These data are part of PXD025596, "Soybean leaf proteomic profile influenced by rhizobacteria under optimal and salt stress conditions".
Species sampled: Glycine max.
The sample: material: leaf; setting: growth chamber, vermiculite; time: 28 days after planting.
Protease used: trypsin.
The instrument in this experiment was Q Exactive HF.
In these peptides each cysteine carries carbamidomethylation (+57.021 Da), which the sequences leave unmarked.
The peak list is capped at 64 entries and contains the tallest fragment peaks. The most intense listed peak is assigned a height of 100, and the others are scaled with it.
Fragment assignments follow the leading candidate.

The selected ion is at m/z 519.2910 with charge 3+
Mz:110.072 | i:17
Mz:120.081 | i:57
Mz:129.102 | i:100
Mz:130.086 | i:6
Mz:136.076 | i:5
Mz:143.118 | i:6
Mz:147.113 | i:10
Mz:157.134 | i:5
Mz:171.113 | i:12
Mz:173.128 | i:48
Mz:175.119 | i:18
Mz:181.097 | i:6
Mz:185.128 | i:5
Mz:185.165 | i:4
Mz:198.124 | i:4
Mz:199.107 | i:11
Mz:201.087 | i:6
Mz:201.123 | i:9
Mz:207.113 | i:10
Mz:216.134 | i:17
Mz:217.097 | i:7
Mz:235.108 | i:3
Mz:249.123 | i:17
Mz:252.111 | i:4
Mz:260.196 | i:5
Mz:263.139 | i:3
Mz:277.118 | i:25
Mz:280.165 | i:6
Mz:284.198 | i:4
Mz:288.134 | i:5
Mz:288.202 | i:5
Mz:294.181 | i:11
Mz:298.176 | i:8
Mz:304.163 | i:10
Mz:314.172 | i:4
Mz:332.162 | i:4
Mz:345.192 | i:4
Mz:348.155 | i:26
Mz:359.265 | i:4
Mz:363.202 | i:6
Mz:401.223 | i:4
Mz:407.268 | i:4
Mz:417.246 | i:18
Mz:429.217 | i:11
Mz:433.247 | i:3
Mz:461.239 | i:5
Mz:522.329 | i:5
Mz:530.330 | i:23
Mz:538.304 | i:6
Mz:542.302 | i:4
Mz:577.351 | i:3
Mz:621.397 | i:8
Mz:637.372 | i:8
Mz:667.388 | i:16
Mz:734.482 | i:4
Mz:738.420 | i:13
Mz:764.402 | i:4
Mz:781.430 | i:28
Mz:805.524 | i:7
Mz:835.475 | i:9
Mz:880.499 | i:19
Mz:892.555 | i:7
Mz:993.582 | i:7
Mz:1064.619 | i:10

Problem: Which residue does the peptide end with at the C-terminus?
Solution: Residue: arginine (R).

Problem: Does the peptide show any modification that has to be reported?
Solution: None.

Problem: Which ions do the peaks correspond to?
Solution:
mz,ion
110.07,imm(H)
120.08,imm(F)
175.12,y(1)
198.12,b(2)-H2O
199.11,b(2)-NH3
216.13,b(2)
284.20,int. ALV
304.16,y(2)
314.17,int. EAL
345.19,b(3)-H2O
348.16,int. FEA
363.20,b(3)
417.25,y(3)
461.24,int. FEAL
530.33,y(4)
667.39,y(5)
764.40,y(6)-NH3
781.43,y(6)
880.50,y(7)
993.58,y(8)
1064.62,y(9)

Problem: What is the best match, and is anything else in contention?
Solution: SKFEALVNHLIER
Reliability: high

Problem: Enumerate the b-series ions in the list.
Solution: b2 and b3.

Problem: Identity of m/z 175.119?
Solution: The signal at m/z 175.119 corresponds to y(1), namely the last residue (R), charge 1+.

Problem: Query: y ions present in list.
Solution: y1, y2, y3, y4, y5, y6, y7, y8 and y9.

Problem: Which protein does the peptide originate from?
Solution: Heat shock 70 kDa protein, mitochondrial (LOC100796791, I1KL72), residues 349 to 361; the same sequence is also encoded elsewhere (other genes: 3).